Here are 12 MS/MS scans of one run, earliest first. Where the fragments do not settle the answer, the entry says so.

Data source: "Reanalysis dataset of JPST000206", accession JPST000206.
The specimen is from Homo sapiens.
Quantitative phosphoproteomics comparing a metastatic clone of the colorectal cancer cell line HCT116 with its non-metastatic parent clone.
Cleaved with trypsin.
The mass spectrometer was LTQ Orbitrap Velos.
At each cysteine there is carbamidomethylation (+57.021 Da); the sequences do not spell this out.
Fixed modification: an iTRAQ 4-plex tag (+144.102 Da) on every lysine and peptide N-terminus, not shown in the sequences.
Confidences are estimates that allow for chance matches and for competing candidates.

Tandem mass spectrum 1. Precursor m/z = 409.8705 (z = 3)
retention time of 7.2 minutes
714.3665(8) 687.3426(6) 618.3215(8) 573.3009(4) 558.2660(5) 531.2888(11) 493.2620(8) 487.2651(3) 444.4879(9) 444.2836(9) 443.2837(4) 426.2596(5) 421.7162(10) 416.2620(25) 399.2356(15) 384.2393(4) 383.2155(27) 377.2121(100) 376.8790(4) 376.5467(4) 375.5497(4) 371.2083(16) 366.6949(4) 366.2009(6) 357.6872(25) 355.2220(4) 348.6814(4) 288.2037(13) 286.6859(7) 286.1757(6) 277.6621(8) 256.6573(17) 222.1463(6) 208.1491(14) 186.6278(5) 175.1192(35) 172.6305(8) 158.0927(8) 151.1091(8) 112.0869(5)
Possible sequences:
  RAAS(+79.97)SDQLR	98%
Identified fragments:
714.3665(8) [b_6-98] 687.3426(6) [y_6-98] 618.3215(8) [y_5] 573.3009(4) [none] 558.2660(5) [none] 531.2888(11) [y_4] 493.2620(8) [none] 487.2651(3) [none] 444.4879(9) [none] 444.2836(9) [none] 443.2837(4) [b_3] 426.2596(5) [b_3-17] 421.7162(10) [b_7-98(2+)] 416.2620(25) [y_3] 399.2356(15) [y_3-17] 384.2393(4) [none] 383.2155(27) [none] 377.2121(100) [precursor-98(3+)] 376.8790(4) [none] 376.5467(4) [none] 375.5497(4) [none] 371.2083(16) [none] 366.6949(4) [none] 366.2009(6) [none] 357.6872(25) [b_6-98(2+)] 355.2220(4) [b_2-17] 348.6814(4) [none] 288.2037(13) [y_2] 286.6859(7) [none] 286.1757(6) [none] 277.6621(8) [none] 256.6573(17) [b_4-98(2+)] 222.1463(6) [b_3(2+)] 208.1491(14) [none] 186.6278(5) [b_2(2+)] 175.1192(35) [y_1] 172.6305(8) [none] 158.0927(8) [y_1-17] 151.1091(8) [b_1(2+)] 112.0869(5) [imm R-17]

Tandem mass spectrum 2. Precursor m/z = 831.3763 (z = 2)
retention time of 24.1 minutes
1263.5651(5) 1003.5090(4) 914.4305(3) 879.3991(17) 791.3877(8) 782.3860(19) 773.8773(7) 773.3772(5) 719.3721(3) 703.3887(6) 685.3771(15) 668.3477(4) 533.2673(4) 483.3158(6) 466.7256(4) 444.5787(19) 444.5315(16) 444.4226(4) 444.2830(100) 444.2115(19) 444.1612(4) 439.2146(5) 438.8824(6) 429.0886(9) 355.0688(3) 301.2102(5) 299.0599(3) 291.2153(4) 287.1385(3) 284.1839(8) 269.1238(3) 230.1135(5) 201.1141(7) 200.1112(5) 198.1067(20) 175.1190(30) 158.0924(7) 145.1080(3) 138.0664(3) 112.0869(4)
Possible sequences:
  RLS(+79.97)SDCSVTQER	70%
  RLSS(+79.97)DCSVTQER	25%
The doubt is over which residue is modified.
Identified fragments for the first candidate:
1263.5651(5) [y_11-98] 1003.5090(4) [none] 914.4305(3) [none] 879.3991(17) [y_7] 791.3877(8) [none] 782.3860(19) [precursor-98(2+)] 773.8773(7) [none] 773.3772(5) [none] 719.3721(3) [y_6] 703.3887(6) [none] 685.3771(15) [b_5-98] 668.3477(4) [none] 533.2673(4) [y_4] 483.3158(6) [b_3-98] 466.7256(4) [b_7-98(2+)] 444.5787(19) [none] 444.5315(16) [none] 444.4226(4) [none] 444.2830(100) [none] 444.2115(19) [none] 444.1612(4) [none] 439.2146(5) [none] 438.8824(6) [none] 429.0886(9) [none] 355.0688(3) [none] 301.2102(5) [b_1] 299.0599(3) [none] 291.2153(4) [none] 287.1385(3) [y_2-17] 284.1839(8) [none] 269.1238(3) [none] 230.1135(5) [none] 201.1141(7) [none] 200.1112(5) [none] 198.1067(20) [none] 175.1190(30) [y_1] 158.0924(7) [y_1-17] 145.1080(3) [tag ion] 138.0664(3) [none] 112.0869(4) [imm R-17]

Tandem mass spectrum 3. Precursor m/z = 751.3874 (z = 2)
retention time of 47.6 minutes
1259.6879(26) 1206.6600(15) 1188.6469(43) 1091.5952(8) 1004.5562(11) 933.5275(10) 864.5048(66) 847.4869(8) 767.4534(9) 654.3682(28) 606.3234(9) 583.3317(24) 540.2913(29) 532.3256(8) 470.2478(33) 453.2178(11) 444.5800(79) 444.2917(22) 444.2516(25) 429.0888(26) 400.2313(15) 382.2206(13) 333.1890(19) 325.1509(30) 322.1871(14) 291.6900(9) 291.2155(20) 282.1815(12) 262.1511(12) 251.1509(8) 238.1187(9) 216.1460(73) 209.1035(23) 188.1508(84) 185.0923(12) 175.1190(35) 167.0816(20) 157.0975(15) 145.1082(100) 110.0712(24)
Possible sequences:
  APSAS(+79.97)PLALHASR	99%
Identified fragments:
1259.6879(26) [none] 1206.6600(15) [none] 1188.6469(43) [y_12-98] 1091.5952(8) [y_11-98] 1004.5562(11) [y_10-98] 933.5275(10) [y_9-98] 864.5048(66) [y_8] 847.4869(8) [y_8-17] 767.4534(9) [y_7] 654.3682(28) [y_6] 606.3234(9) [none] 583.3317(24) [y_5] 540.2913(29) [b_5-98] 532.3256(8) [int. PLALH] 470.2478(33) [y_4] 453.2178(11) [y_4-17] 444.5800(79) [none] 444.2917(22) [none] 444.2516(25) [none] 429.0888(26) [none] 400.2313(15) [b_3] 382.2206(13) [b_3-18] 333.1890(19) [y_3] 325.1509(30) [none] 322.1871(14) [int. ALH] 291.6900(9) [none] 291.2155(20) [none] 282.1815(12) [int. PLA] 262.1511(12) [y_2] 251.1509(8) [int. LH] 238.1187(9) [none] 216.1460(73) [b_1] 209.1035(23) [int. HA] 188.1508(84) [a_1] 185.0923(12) [int. PS] 175.1190(35) [y_1] 167.0816(20) [int. PS-18] 157.0975(15) [int. PS-28] 145.1082(100) [tag ion] 110.0712(24) [imm H]

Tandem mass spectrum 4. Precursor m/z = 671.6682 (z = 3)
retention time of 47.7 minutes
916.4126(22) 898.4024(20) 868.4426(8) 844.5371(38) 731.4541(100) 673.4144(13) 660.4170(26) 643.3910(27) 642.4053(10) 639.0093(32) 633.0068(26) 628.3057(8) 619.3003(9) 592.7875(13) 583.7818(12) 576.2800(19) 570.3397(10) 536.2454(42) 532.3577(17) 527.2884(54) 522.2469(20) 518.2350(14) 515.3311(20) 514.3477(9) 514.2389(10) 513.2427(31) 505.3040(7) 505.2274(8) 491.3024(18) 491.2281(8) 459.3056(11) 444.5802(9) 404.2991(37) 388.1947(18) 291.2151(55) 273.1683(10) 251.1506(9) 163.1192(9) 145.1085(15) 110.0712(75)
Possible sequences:
  QDTSS(+79.97)STTHLAQQLK	40%
  QDTSSS(+79.97)TTHLAQQLK	25%
  QDTSSST(+79.97)THLAQQLK	15%
  QDTSSSTT(+79.97)HLAQQLK	5%
The doubt is over which residue is modified.
Identified fragments for the first candidate:
916.4126(22) [none] 898.4024(20) [none] 868.4426(8) [none] 844.5371(38) [y_6] 731.4541(100) [y_5] 673.4144(13) [none] 660.4170(26) [y_4] 643.3910(27) [y_4-17] 642.4053(10) [y_4-18] 639.0093(32) [precursor-98(3+)] 633.0068(26) [none] 628.3057(8) [b_11-98(2+)] 619.3003(9) [none] 592.7875(13) [b_10-98(2+)] 583.7818(12) [none] 576.2800(19) [b_4] 570.3397(10) [none] 536.2454(42) [b_9-98(2+)] 532.3577(17) [y_3] 527.2884(54) [none] 522.2469(20) [none] 518.2350(14) [none] 515.3311(20) [y_3-17] 514.3477(9) [y_3-18] 514.2389(10) [none] 513.2427(31) [none] 505.3040(7) [none] 505.2274(8) [none] 491.3024(18) [y_7(2+)] 491.2281(8) [none] 459.3056(11) [none] 444.5802(9) [none] 404.2991(37) [y_2] 388.1947(18) [b_2] 291.2151(55) [y_1] 273.1683(10) [b_1] 251.1506(9) [int. HL] 163.1192(9) [none] 145.1085(15) [tag ion] 110.0712(75) [imm H]

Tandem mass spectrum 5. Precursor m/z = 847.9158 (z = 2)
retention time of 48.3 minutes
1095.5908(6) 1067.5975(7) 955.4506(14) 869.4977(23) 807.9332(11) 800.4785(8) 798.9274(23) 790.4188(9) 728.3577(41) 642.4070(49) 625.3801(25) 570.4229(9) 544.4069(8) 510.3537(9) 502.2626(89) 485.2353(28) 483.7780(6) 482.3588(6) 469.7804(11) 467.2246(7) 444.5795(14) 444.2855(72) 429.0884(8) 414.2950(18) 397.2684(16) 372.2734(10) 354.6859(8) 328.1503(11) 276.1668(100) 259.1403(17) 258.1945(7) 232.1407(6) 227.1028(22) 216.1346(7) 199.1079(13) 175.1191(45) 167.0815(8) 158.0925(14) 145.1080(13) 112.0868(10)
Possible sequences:
  LRLDTGS(+79.97)PEPETR	98%
Identified fragments:
1095.5908(6) [b_9-98] 1067.5975(7) [none] 955.4506(14) [y_9-98] 869.4977(23) [b_7-98] 807.9332(11) [none] 800.4785(8) [b_6] 798.9274(23) [precursor-98(2+)] 790.4188(9) [none] 728.3577(41) [y_6] 642.4070(49) [b_4] 625.3801(25) [b_4-17] 570.4229(9) [none] 544.4069(8) [none] 510.3537(9) [b_3-17] 502.2626(89) [y_4] 485.2353(28) [y_4-17] 483.7780(6) [b_8-98(2+)] 482.3588(6) [none] 469.7804(11) [none] 467.2246(7) [none] 444.5795(14) [none] 444.2855(72) [none] 429.0884(8) [none] 414.2950(18) [b_2] 397.2684(16) [b_2-17] 372.2734(10) [none] 354.6859(8) [none] 328.1503(11) [int. PET] 276.1668(100) [y_2] 259.1403(17) [y_2-17] 258.1945(7) [b_1] 232.1407(6) [none] 227.1028(22) [int. PE] 216.1346(7) [none] 199.1079(13) [int. PE-28] 175.1191(45) [y_1] 167.0815(8) [none] 158.0925(14) [y_1-17] 145.1080(13) [tag ion] 112.0868(10) [imm R-17]

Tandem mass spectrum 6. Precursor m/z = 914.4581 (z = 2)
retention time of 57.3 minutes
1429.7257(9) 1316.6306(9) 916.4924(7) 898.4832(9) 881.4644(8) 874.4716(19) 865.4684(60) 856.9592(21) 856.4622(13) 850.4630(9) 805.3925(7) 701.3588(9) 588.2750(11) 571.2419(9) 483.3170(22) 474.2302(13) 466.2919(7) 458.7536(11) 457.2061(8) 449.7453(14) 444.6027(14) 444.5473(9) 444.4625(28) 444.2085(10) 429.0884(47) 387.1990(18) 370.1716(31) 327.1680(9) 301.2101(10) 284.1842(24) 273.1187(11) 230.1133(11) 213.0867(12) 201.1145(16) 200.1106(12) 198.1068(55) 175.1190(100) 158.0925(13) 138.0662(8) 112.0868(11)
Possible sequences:
  RLSSSSAT(+79.97)LLNSPDR	35%
  RLS(+79.97)SSSATLLNSPDR	30%
  RLSSS(+79.97)SATLLNSPDR	10%
  RLSSSS(+79.97)ATLLNSPDR	10%
The doubt is over which residue is modified.
Identified fragments for the first candidate:
1429.7257(9) [y_14-98] 1316.6306(9) [none] 916.4924(7) [b_8-98] 898.4832(9) [none] 881.4644(8) [none] 874.4716(19) [none] 865.4684(60) [precursor-98(2+)] 856.9592(21) [none] 856.4622(13) [none] 850.4630(9) [none] 805.3925(7) [none] 701.3588(9) [y_6] 588.2750(11) [y_5] 571.2419(9) [y_5-17] 483.3170(22) [b_3-18] 474.2302(13) [y_4] 466.2919(7) [none] 458.7536(11) [b_8-98(2+)] 457.2061(8) [y_4-17] 449.7453(14) [none] 444.6027(14) [none] 444.5473(9) [none] 444.4625(28) [none] 444.2085(10) [none] 429.0884(47) [none] 387.1990(18) [y_3] 370.1716(31) [y_3-17] 327.1680(9) [none] 301.2101(10) [b_1] 284.1842(24) [none] 273.1187(11) [y_2-17] 230.1133(11) [none] 213.0867(12) [int. PD] 201.1145(16) [none] 200.1106(12) [none] 198.1068(55) [none] 175.1190(100) [y_1] 158.0925(13) [y_1-17] 138.0662(8) [none] 112.0868(11) [imm R-17]

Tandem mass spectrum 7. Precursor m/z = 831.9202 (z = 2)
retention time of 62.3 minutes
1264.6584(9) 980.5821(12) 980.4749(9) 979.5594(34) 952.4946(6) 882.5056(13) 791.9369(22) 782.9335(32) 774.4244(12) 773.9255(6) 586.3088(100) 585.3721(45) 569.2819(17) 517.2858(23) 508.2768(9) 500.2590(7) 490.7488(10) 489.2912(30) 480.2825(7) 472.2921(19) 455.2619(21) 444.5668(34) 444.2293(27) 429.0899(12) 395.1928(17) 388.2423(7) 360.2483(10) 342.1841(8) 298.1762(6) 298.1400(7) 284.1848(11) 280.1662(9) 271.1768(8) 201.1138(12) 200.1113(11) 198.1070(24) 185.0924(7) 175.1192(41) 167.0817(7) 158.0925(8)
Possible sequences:
  RSES(+79.97)PPAELPSLR	99%
Identified fragments:
1264.6584(9) [y_12-98] 980.5821(12) [none] 980.4749(9) [none] 979.5594(34) [y_9] 952.4946(6) [none] 882.5056(13) [y_8] 791.9369(22) [none] 782.9335(32) [precursor-98(2+)] 774.4244(12) [none] 773.9255(6) [none] 586.3088(100) [b_4-98] 585.3721(45) [y_5] 569.2819(17) [none] 517.2858(23) [b_3] 508.2768(9) [int. PPAEL] 500.2590(7) [b_3-17] 490.7488(10) [b_8-98(2+)] 489.2912(30) [a_3] 480.2825(7) [none] 472.2921(19) [y_4] 455.2619(21) [y_4-17] 444.5668(34) [none] 444.2293(27) [none] 429.0899(12) [none] 395.1928(17) [int. PPAE] 388.2423(7) [b_2] 360.2483(10) [a_2] 342.1841(8) [none] 298.1762(6) [int. LPS] 298.1400(7) [int. PAE] 284.1848(11) [none] 280.1662(9) [int. LPS-18] 271.1768(8) [y_2-17] 201.1138(12) [none] 200.1113(11) [none] 198.1070(24) [none] 185.0924(7) [int. PS] 175.1192(41) [y_1] 167.0817(7) [int. PS-18] 158.0925(8) [y_1-17]

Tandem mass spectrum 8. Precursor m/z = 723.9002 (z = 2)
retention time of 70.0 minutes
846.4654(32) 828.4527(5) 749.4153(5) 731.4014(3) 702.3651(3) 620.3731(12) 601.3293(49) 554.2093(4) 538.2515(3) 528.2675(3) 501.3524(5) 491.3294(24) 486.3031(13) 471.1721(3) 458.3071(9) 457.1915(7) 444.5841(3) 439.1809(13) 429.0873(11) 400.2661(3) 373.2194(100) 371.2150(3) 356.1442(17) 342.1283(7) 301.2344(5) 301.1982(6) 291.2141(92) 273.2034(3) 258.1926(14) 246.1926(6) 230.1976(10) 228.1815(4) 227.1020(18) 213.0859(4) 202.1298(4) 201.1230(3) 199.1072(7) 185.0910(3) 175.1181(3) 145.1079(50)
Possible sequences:
  IDIDPEETVK	99%
Identified fragments:
846.4654(32) [y_6] 828.4527(5) [y_6-18] 749.4153(5) [y_5] 731.4014(3) [y_5-18] 702.3651(3) [none] 620.3731(12) [y_4] 601.3293(49) [b_4] 554.2093(4) [none] 538.2515(3) [none] 528.2675(3) [none] 501.3524(5) [none] 491.3294(24) [y_3] 486.3031(13) [b_3] 471.1721(3) [int. DPEE] 458.3071(9) [a_3] 457.1915(7) [int. PEET] 444.5841(3) [none] 439.1809(13) [none] 429.0873(11) [none] 400.2661(3) [none] 373.2194(100) [b_2] 371.2150(3) [none] 356.1442(17) [int. PEE] 342.1283(7) [int. DPE] 301.2344(5) [none] 301.1982(6) [none] 291.2141(92) [y_1] 273.2034(3) [y_1-18] 258.1926(14) [b_1] 246.1926(6) [none] 230.1976(10) [a_1] 228.1815(4) [none] 227.1020(18) [int. PE] 213.0859(4) [int. DP] 202.1298(4) [none] 201.1230(3) [int. TV] 199.1072(7) [int. PE-28] 185.0910(3) [int. DP-28] 175.1181(3) [none] 145.1079(50) [tag ion]

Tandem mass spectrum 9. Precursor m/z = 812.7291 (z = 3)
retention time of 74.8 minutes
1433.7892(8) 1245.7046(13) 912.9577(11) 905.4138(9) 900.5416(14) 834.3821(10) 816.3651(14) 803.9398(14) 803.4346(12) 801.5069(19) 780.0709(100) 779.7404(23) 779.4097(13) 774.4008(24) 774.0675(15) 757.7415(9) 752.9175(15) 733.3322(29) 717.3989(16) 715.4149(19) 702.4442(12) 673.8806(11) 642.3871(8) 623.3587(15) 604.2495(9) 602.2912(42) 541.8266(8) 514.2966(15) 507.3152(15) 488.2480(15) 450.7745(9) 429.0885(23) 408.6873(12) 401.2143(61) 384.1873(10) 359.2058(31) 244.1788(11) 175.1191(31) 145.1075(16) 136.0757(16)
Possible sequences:
  VDENMTASTYS(+79.97)LNKIPER	98%
Identified fragments:
1433.7892(8) [y_11-98] 1245.7046(13) [y_9-98] 912.9577(11) [b_14-98(2+)] 905.4138(9) [b_7] 900.5416(14) [y_6] 834.3821(10) [b_6] 816.3651(14) [b_6-18] 803.9398(14) [y_13-98(2+) M+1] 803.4346(12) [y_13-98(2+)] 801.5069(19) [none] 780.0709(100) [precursor-98(3+)] 779.7404(23) [none] 779.4097(13) [none] 774.4008(24) [none] 774.0675(15) [none] 757.7415(9) [none] 752.9175(15) [y_12-98(2+)] 733.3322(29) [b_5] 717.3989(16) [y_11-98(2+)] 715.4149(19) [none] 702.4442(12) [none] 673.8806(11) [y_10-98(2+)] 642.3871(8) [none] 623.3587(15) [y_9-98(2+)] 604.2495(9) [none] 602.2912(42) [b_4] 541.8266(8) [y_8-98(2+)] 514.2966(15) [y_4] 507.3152(15) [y_7(2+)] 488.2480(15) [b_3] 450.7745(9) [y_6(2+)] 429.0885(23) [none] 408.6873(12) [none] 401.2143(61) [y_3] 384.1873(10) [y_3-17] 359.2058(31) [b_2] 244.1788(11) [b_1] 175.1191(31) [y_1] 145.1075(16) [tag ion] 136.0757(16) [imm Y]

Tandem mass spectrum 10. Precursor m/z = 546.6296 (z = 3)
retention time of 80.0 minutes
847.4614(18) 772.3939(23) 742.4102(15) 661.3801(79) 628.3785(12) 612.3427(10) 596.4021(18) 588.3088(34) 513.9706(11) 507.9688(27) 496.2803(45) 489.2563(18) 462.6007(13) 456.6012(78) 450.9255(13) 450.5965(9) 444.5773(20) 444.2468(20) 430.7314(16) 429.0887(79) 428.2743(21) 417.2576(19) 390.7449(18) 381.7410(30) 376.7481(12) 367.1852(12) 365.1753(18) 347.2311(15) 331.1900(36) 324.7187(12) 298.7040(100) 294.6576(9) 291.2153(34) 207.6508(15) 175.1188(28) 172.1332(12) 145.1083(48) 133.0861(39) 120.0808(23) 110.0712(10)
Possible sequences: no reliable match

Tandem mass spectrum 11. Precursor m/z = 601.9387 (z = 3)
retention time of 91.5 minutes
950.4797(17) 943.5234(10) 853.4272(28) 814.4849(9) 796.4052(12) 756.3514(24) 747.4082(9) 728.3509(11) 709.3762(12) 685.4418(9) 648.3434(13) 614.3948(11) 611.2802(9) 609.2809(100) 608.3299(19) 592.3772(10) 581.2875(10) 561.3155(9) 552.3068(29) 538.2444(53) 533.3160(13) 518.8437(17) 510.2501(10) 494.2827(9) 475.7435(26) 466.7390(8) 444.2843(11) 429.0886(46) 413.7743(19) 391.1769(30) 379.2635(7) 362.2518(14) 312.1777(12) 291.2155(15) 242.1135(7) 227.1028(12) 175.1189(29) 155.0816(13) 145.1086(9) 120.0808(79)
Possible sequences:
  MDFAFPGSTNS(+79.97)LHR	98%
Identified fragments:
950.4797(17) [y_9-98] 943.5234(10) [none] 853.4272(28) [none] 814.4849(9) [none] 796.4052(12) [y_7-98] 756.3514(24) [b_5] 747.4082(9) [none] 728.3509(11) [a_5] 709.3762(12) [y_6-98] 685.4418(9) [none] 648.3434(13) [none] 614.3948(11) [none] 611.2802(9) [none] 609.2809(100) [b_4] 608.3299(19) [y_5-98] 592.3772(10) [none] 581.2875(10) [a_4] 561.3155(9) [none] 552.3068(29) [none] 538.2444(53) [b_3] 533.3160(13) [none] 518.8437(17) [none] 510.2501(10) [a_3] 494.2827(9) [y_4-98] 475.7435(26) [y_9-98(2+)] 466.7390(8) [none] 444.2843(11) [none] 429.0886(46) [none] 413.7743(19) [none] 391.1769(30) [b_2] 379.2635(7) [none] 362.2518(14) [none] 312.1777(12) [y_2] 291.2155(15) [none] 242.1135(7) [int. PGS] 227.1028(12) [none] 175.1189(29) [y_1] 155.0816(13) [int. PG] 145.1086(9) [tag ion] 120.0808(79) [imm F]

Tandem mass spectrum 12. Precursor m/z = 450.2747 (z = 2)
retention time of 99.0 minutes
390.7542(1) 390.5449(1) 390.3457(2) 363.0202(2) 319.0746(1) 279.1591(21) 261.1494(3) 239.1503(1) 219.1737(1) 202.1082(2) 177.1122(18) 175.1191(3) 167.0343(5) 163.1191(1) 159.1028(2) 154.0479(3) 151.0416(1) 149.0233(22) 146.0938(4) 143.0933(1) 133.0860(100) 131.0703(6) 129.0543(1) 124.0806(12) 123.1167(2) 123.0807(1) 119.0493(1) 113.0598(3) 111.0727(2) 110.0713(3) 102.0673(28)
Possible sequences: unassigned